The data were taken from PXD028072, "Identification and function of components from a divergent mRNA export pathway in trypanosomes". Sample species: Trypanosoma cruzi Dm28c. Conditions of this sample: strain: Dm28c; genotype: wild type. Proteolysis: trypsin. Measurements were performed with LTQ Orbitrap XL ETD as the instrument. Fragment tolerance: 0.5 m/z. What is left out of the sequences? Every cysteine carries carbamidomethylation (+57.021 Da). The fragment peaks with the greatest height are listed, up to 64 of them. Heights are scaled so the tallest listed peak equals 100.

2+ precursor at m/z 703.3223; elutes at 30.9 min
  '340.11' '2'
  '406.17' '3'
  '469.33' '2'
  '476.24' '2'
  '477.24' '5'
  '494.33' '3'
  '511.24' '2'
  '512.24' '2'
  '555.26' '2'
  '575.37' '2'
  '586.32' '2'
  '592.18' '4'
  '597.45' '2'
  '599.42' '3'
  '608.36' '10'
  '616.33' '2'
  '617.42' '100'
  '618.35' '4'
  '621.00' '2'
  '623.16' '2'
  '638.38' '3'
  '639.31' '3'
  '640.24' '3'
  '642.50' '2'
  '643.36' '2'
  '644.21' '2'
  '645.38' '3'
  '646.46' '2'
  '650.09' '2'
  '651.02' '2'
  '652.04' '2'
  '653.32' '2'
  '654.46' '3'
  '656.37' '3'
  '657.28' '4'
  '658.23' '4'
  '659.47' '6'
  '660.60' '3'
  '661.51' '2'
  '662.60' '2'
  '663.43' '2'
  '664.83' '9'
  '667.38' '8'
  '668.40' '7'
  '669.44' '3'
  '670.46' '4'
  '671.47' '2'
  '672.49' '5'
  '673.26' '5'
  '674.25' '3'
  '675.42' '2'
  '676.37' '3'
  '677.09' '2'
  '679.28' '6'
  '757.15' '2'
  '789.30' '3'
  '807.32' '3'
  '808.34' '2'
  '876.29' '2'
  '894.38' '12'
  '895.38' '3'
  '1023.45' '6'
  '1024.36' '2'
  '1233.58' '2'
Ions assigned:
y3+ +ACR	406.17
y4+ +A	477.24
y5+ +D	592.18
y6+ +S	679.28
y6++	340.11
y7+ +Q	807.32
y8+ +S	894.38
y9+ +E	1023.45
y11++ +PL	617.42
b6+	599.42
y7-H2O+	789.30
y11-H2O++	608.36
b5-H2O+	494.33
y7+ M+1	808.34
y8+ M+1	895.38
y9+ M+1	1024.36
Rank 1: ATPLESQSDAACR
Conf.: firm
Modified residues: only the fixed ones
Formula: C55H92N18O23S
Precursor mass error: -0.2 ppm
Explained intensity: 55%
Cleavages seen: 8 of 12
Taxon: Trypanosoma cruzi
Residues whose order the peaks leave open: A1-T2, P3-L4, A11-R13